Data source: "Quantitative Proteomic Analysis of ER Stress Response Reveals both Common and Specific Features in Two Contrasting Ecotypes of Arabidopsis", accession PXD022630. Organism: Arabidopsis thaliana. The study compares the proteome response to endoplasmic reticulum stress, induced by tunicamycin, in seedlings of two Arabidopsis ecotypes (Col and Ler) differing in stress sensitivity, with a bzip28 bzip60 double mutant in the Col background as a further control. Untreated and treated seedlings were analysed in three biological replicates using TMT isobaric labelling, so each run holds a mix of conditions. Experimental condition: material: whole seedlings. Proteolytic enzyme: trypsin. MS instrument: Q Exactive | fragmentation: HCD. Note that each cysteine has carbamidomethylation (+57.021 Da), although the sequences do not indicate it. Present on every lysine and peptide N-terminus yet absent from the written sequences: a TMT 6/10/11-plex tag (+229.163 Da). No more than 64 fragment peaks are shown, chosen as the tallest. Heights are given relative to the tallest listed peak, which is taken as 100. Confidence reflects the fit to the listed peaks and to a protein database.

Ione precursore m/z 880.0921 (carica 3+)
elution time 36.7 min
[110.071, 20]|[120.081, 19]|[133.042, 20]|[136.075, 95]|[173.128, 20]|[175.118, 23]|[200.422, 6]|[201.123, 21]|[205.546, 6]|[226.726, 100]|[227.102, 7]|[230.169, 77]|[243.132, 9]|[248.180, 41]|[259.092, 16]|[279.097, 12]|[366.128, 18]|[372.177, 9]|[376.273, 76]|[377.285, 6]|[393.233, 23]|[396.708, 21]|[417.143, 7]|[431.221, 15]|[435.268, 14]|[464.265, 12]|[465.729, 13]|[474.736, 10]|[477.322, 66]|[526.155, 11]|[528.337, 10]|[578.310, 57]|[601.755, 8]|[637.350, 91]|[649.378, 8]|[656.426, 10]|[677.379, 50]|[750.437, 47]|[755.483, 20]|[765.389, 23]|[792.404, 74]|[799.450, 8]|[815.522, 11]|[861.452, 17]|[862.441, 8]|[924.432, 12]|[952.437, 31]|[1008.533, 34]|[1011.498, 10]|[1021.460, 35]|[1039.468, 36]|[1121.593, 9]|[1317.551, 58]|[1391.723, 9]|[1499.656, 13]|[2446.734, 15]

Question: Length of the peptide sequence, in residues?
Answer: 18 amino acid residues.

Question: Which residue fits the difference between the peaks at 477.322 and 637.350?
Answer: Subtraction gives 160.028, which matches the residue mass of cysteine (C) with carbamidomethylation (160.031).

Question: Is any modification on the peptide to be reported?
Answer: Negative.

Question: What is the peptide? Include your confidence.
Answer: YANVDCSYDLSLEELCTK
Posterior probability: 0.99

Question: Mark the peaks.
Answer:
y1 376.27
y2 477.32
y3 637.35
y4 750.44
y6 1008.53
y7 1121.59
b1 393.23
b2 464.27
b3 578.31
b4 677.38
b5 792.40
b6 952.44
b7 1039.47
b9 1317.55
y5-H2O 861.45
y5-NH3 862.44
b7-H2O 1021.46
b11-H2O 1499.66
a4 649.38
a6 924.43
internal-LS-CO 173.13
internal-LS 201.12
internal-LE 243.13
internal-EE 259.09
internal-YD 279.10
internal-SYD 366.13
internal-LEE 372.18
internal-DCSY 526.16
imm C(cam) 133.04
imm Y 136.08
whole tag 230.17

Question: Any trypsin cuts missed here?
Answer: No, none.

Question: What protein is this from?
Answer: D-3-phosphoglycerate dehydrogenase 3, chloroplastic (PGDH3, Q9LT69), residues 66 to 83; the same sequence is also encoded elsewhere (other genes: 2).

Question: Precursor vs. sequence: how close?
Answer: -6.2 ppm, based on a calculated m/z of 880.0975.

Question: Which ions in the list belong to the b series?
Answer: b1, b2, b3, b4, b5, b6, b7 and b9.